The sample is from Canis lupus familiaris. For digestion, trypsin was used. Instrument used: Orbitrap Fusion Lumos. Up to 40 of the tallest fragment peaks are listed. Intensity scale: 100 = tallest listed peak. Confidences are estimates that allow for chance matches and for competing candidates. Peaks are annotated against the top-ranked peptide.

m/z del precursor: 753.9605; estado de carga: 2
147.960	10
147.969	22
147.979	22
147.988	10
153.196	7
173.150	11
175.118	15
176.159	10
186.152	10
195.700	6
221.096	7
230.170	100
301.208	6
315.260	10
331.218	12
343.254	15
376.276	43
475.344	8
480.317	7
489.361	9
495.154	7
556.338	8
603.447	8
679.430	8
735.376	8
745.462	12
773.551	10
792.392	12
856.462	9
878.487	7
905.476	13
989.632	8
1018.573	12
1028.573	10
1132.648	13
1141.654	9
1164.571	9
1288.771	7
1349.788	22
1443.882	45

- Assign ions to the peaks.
  y1: 376.28
y2: 489.36
b1: 331.22
b5: 735.38
b6: 792.39
b7: 905.48
b8: 1018.57
intact tag: 230.17

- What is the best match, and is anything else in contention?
  (+229.16)-TSTSEGLLLK(+229.16), probability 99%

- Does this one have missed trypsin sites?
  Missed cleavages: none.

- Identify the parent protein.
  Large ribosomal subunit protein uL1m (MRPL1, A0A8I3P1F1), residues 300 to 309.

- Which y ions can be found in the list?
  y1 and y2.